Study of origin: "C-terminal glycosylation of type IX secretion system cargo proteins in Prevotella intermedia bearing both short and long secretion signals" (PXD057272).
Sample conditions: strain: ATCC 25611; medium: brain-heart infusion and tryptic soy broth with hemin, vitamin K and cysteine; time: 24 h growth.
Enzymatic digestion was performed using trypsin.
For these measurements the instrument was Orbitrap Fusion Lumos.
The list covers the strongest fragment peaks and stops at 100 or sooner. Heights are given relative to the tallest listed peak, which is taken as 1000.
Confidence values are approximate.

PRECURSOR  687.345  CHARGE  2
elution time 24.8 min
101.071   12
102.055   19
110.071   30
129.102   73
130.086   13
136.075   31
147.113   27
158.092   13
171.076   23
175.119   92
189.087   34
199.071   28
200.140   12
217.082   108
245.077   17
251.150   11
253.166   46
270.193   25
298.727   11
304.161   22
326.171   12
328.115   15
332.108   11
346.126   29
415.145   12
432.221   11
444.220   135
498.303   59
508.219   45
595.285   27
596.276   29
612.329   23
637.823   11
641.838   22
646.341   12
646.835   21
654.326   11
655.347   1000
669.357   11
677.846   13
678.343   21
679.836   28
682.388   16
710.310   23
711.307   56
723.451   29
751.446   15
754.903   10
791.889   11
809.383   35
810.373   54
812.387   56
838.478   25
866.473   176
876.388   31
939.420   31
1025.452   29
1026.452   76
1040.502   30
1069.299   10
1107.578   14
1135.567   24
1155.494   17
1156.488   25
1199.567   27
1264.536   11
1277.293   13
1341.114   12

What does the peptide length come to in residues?
Residue count: 12.

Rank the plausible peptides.
LRVEGPVDM(+15.99)GER (0.99)

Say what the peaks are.
175.119 is y1 +R, 304.161 is y2 +E, 508.219 is y4 +M(+15.99)G, 876.388 is y8, 270.193 is b2 +LR, 498.303 is b4 +VE, 751.446 is b7 +GPV, 866.473 is b8 +D, 1199.567 is b11 +M(+15.99)GE, 158.092 is y1-NH3, 444.220 is y4-CH4SO, 812.387 is y8-CH4SO, 1040.502 is y10-CH4SO, 253.166 is b2-NH3, 1135.567 is b11-CH4SO, 723.451 is a7, 838.478 is a8, 655.347 is prec-CH4SO++, 678.343 is prec-H2O++, 102.055 is E immonium
Probably co-isolated: TDESEVDYQER (2+), giving 217.082 is b2, 346.126 is b3, 432.221 is y3, 595.285 is y4, 710.310 is y5, 809.383 is y6, 1025.452 is y8